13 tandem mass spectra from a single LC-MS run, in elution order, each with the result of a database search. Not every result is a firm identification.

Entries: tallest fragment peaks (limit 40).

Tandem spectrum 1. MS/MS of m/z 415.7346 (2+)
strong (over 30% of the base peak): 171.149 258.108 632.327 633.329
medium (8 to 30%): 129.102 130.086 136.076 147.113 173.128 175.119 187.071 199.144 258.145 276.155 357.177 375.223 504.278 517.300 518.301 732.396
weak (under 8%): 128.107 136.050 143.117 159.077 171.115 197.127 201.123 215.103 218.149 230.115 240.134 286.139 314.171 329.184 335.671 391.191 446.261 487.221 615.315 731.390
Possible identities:
* VVDAAVQ[Deamidated]K [0.99]
Precursor error: +0.1 ppm; Bond coverage: 7 of 7; Source protein: Isocitrate dehydrogenase [NADP] (icd, Q5ZXB6); Neutral mass: 829.455 Da
Identified fragments: {"147.113": "y1", "276.155": "y2", "375.223": "y3", "446.261": "y4", "517.300": "y5", "632.327": "y6", "731.390": "y7", "199.144": "b2", "314.171": "b3", "129.102": "y1-H2O", "130.086": "y1-NH3", "258.145": "y2-H2O", "171.149": "a2", "159.077": "int DA-CO", "187.071": "int DA", "215.103": "int VD", "258.108": "int DAA", "286.139": "int VDA", "357.177": "int VDAA"}

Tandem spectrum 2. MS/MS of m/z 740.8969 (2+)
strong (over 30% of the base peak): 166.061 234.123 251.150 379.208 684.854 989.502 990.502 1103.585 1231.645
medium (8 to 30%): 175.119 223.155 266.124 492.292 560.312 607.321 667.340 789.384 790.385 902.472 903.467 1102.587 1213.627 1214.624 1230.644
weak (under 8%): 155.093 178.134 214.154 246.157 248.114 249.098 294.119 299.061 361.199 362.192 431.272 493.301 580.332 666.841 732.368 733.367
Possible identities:
* IHQISLGGDEK[Carbamidomethyl]AR [0.75]
Neutral mass: 1479.779 Da
Identified fragments: {"175.119": "y1", "246.157": "y2", "431.272": "y3", "560.312": "y4", "732.368": "y6", "789.384": "y7", "902.472": "y8", "989.502": "y9", "1102.587": "y10", "1230.644": "y11", "251.150": "b2", "379.208": "b3", "492.292": "b4", "1213.627": "y11-NH3", "361.199": "b3-H2O", "903.467": "b9-H2O", "223.155": "a2", "266.124": "int HQ", "1214.624": "y11-NH3 isotope"}

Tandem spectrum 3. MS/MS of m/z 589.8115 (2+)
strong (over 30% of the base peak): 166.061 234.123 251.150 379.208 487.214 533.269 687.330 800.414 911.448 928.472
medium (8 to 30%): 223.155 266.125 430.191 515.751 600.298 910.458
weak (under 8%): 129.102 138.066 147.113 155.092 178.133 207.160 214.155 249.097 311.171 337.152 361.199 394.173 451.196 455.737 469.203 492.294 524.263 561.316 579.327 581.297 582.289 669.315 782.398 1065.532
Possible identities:
* IHQISLGGD[Dehydrated]EK [0.65]
* IHQISLGGDE[Dehydrated]K [0.25]
Source protein: Propionyl CoA carboxylase beta subunit (lpg1827, Q5ZUH1); Neutral mass: 1177.608 Da
Identified fragments (best match): {"147.113": "y1", "430.191": "y4", "487.214": "y5", "600.298": "y6", "687.330": "y7", "800.414": "y8", "928.472": "y9", "1065.532": "y10", "533.269": "y10^2", "251.150": "b2", "379.208": "b3", "492.294": "b4", "579.327": "b5", "129.102": "y1-H2O", "469.203": "y5-H2O", "582.289": "y6-H2O", "669.315": "y7-H2O", "782.398": "y8-H2O", "910.458": "y9-H2O", "911.448": "y9-NH3", "455.737": "y9-H2O^2", "524.263": "y10-H2O^2", "361.199": "b3-H2O", "561.316": "b5-H2O", "223.155": "a2", "581.297": "precursor-NH3^2", "266.125": "int HQ"}

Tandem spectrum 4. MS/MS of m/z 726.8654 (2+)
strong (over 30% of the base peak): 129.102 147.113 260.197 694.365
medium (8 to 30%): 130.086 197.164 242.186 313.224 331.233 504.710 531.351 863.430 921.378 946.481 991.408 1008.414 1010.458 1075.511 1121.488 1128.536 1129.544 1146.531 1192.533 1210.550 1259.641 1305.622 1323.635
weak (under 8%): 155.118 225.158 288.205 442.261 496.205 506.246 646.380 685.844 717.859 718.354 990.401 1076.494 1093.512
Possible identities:
* KLAEM[Oxidation]GC[Carbamidomethyl]DSIAIK selected as M+1 [0.99]
Bond coverage: 11 of 12; Source protein: Oxaloacetate decarboxylase alpha subunit (lpg0466, Q5ZYA6); Neutral mass: 1451.716 Da (M+1 peak)
Identified fragments: {"147.113": "y1", "260.197": "y2", "331.233": "y3", "531.351": "y5", "646.380": "y6", "863.430": "y8", "1010.458": "y9", "1210.550": "y11", "1323.635": "y12", "242.186": "b2", "313.224": "b3", "442.261": "b4", "921.378": "b8", "1008.414": "b9", "504.710": "b9^2", "1121.488": "b10", "1192.533": "b11", "1305.622": "b12", "129.102": "y1-H2O", "130.086": "y1-NH3", "1075.511": "y10-CH4SO", "225.158": "b2-NH3", "990.401": "b9-H2O", "496.205": "b9-NH3^2", "1128.536": "b11-CH4SO", "694.365": "precursor-CH4SO^2", "717.859": "precursor-NH3^2", "991.408": "b9-H2O isotope", "1129.544": "b11-CH4SO isotope"}

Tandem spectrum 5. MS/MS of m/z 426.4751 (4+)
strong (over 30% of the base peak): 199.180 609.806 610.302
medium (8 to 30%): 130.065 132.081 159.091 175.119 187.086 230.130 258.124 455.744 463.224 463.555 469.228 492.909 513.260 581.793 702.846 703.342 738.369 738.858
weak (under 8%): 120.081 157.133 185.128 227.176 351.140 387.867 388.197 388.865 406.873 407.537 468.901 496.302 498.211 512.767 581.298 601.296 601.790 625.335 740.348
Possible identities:
* LIAWGHN[Deamidated]REEALHR [0.90]
Precursor error: +0.8 ppm; Bond coverage: 9 of 13; Source protein: Biotin carboxylase (lpg1829, Q5ZUG9); Neutral mass: 1701.871 Da
Identified fragments: {"175.119": "y1", "496.302": "y4", "625.335": "y5", "455.744": "y7^2", "513.260": "y8^2", "581.793": "y9^2", "388.197": "y9^3", "610.302": "y10^2", "703.342": "y11^2", "469.228": "y11^3", "738.858": "y12^2", "492.909": "y12^3", "227.176": "b2", "601.296": "y10-H2O^2", "601.790": "y10-NH3^2", "199.180": "a2", "157.133": "int IA-CO", "185.128": "int IA", "230.130": "int AW-CO", "258.124": "int AW", "159.091": "immonium W"}

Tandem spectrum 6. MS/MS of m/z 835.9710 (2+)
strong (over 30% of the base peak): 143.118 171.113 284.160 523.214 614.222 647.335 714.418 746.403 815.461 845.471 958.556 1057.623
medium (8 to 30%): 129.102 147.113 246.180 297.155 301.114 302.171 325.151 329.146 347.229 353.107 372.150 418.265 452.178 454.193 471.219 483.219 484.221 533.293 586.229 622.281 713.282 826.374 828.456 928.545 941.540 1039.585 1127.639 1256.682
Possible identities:
* STIIEAQITPIDNKK [0.99]
Precursor error: +1.4 ppm; Bond coverage: 7 of 14; Source protein: Biotin carboxylase (lpg1829, Q5ZUG9); Neutral mass: 1669.927 Da
Identified fragments: {"147.113": "y1", "714.418": "y6", "815.461": "y7", "928.545": "y8", "1127.639": "y10", "1256.682": "y11", "302.171": "b3", "129.102": "y1-H2O", "1039.585": "y9-NH3", "284.160": "b3-H2O", "329.146": "int EAQ"}

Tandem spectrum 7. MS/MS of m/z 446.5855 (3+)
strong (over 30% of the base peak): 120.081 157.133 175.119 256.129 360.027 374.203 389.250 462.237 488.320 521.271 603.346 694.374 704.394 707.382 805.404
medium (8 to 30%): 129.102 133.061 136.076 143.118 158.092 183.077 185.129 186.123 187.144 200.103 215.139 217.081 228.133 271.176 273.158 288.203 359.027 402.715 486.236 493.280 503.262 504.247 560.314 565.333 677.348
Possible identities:
* [Carbamidomethyl]-SKTFITDVTLR [0.45]
* SK[Carbamidomethyl]TFITDVTLR [0.30]
Neutral mass: 1336.735 Da
Identified fragments (best match): {"175.119": "y1", "288.203": "y2", "389.250": "y3", "488.320": "y4", "603.346": "y5", "704.394": "y6", "273.158": "b2", "374.203": "b3", "521.271": "b4", "158.092": "y1-NH3", "271.176": "y2-NH3", "186.123": "y3-H2O^2", "256.129": "b2-NH3", "503.262": "b4-H2O", "504.247": "b4-NH3", "493.280": "a4", "187.144": "int IT-CO", "215.139": "int IT", "217.081": "int TD", "120.081": "immonium F"}

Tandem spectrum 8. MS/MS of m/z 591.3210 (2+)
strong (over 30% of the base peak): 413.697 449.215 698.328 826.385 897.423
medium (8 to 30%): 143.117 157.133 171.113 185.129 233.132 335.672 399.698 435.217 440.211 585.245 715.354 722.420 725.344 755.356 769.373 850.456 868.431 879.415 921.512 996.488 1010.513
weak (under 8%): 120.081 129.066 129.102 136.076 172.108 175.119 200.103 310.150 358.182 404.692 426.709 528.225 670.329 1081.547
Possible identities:
* M[Oxidation]LAQFSVLTR [0.45]
Neutral mass: 1180.627 Da
Identified fragments: {"175.119": "y1", "722.420": "y6", "921.512": "y8", "233.132": "a2", "120.081": "immonium F"}

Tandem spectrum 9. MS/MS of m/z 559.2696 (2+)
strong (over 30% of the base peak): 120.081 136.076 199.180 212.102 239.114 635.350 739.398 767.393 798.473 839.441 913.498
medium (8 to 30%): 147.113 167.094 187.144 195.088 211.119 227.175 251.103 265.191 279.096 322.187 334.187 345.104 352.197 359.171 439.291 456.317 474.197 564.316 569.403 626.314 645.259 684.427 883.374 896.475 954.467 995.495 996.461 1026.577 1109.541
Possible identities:
* YN[Deamidated]GFAIEFR [0.99]
Precursor error: +0.6 ppm; Bond coverage: 5 of 8; Source protein: Biotin carboxylase (lpg2664, Q5ZS55); Neutral mass: 1116.525 Da
Identified fragments: {"322.187": "y2", "564.316": "y4", "635.350": "y5", "839.441": "y7", "954.467": "y8", "279.096": "b2", "251.103": "a2", "120.081": "immonium F", "136.076": "immonium Y"}

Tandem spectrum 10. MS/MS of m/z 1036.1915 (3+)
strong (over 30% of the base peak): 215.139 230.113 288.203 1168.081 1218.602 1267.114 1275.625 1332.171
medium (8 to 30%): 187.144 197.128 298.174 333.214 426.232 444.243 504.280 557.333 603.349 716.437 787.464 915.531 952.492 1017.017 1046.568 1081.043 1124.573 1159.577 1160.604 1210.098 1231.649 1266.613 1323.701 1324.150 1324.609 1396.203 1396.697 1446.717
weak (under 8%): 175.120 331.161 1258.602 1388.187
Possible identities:
* LTTQINTGSQEFKNNQANM[Carbamidomethyl]QALITDLR [0.20]
* LTTQINTGSQEFKNNQANMQALITD[Carbamidomethyl]LR [0.10]
Neutral mass: 3105.553 Da
Identified fragments (best match): {"175.120": "y1", "288.203": "y2", "504.280": "y4", "1231.649": "y10", "1168.081": "y20^2", "1218.602": "y21^2", "1275.625": "y22^2", "1332.171": "y23^2", "1396.203": "y24^2", "1446.717": "y25^2", "215.139": "b2", "444.243": "b4", "557.333": "b5", "1159.577": "y20-NH3^2", "1210.098": "y21-NH3^2", "1266.613": "y22-H2O^2", "1267.114": "y22-NH3^2", "197.128": "b2-H2O", "298.174": "b3-H2O", "426.232": "b4-H2O", "187.144": "a2", "230.113": "int TQ", "331.161": "int TTQ", "1396.697": "y24^2 isotope"}

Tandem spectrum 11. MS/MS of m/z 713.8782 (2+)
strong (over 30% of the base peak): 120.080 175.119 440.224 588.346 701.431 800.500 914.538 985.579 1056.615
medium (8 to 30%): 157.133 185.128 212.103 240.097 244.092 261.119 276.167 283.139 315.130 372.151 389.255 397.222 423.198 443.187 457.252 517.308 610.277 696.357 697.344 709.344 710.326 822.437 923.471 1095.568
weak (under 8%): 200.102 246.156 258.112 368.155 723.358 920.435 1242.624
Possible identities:
* ALFGTTLVC[Propionamide]GFAR [0.35]
Neutral mass: 1425.742 Da
Identified fragments: {"175.119": "y1", "246.156": "y2", "723.358": "y6", "1095.568": "y10", "1242.624": "y11", "185.128": "b2", "157.133": "a2", "120.080": "immonium F"}

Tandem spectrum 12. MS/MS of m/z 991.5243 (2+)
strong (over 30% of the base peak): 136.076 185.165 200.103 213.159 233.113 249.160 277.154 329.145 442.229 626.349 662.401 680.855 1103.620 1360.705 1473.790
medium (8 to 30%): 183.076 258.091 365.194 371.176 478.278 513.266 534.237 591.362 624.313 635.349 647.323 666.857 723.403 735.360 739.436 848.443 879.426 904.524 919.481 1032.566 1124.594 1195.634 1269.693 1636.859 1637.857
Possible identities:
* AQEIALINHLPC[Carbamidomethyl]IYLVD [0.99]
Precursor error: -0.1 ppm; Bond coverage: 11 of 16; Source protein: Propionyl CoA carboxylase beta subunit (lpg1827, Q5ZUH1); Neutral mass: 1981.034 Da
Identified fragments: {"233.113": "y2", "879.426": "y7", "200.103": "b2", "329.145": "b3", "442.229": "b4", "513.266": "b5", "626.349": "b6", "739.436": "b7", "1103.620": "b10", "1360.705": "b12", "680.855": "b12^2", "1473.790": "b13", "1636.859": "b14", "183.076": "b2-NH3", "185.165": "int LV-CO", "213.159": "int LV", "249.160": "int IY-CO", "258.091": "int PC[Carbamidomethyl]", "277.154": "int IY", "365.194": "int INH", "371.176": "int LPC[Carbamidomethyl]", "478.278": "int LINH", "534.237": "int PC[Carbamidomethyl]IY", "647.323": "int PC[Carbamidomethyl]IYL", "136.076": "immonium Y", "1637.857": "b14 isotope"}

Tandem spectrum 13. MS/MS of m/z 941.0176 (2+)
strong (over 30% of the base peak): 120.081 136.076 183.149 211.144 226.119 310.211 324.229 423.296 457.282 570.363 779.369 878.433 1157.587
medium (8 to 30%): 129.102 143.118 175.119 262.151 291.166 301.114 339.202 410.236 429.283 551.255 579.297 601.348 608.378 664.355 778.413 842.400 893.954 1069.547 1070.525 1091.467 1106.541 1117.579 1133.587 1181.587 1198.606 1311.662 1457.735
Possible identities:
* IPLVFLQN[Deamidated]ITGFM[Oxidation]VGSK [0.30]
* IPLVFLQNITGFM[Oxidation]VGSK selected as M+1 [0.25]
* IPLVFLQ[Deamidated]NITGFM[Oxidation]VGSK [0.10]
Neutral mass: 1880.021 Da
Identified fragments (best match): {"291.166": "y3", "842.400": "y8", "1070.525": "y10", "1311.662": "y12", "211.144": "b2", "324.229": "b3", "423.296": "b4", "570.363": "b5", "129.102": "y1-H2O", "778.413": "y8-CH4SO", "183.149": "a2", "310.211": "int PLV", "457.282": "int PLVF", "120.081": "immonium F"}

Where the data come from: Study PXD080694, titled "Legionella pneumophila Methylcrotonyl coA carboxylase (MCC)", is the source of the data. Species in the dataset: Legionella pneumophila subsp. pneumophila and Legionella pneumophila subsp. pneumophila str. Philadelphia 1. Conditions of this sample: strain: Philadelphia 1 (ATCC 33152); extract: StrepXT affinity purification, SDS-PAGE gel band. Proteins were subjected to digestion with trypsin. MS/MS acquired on Orbitrap Exploris 240.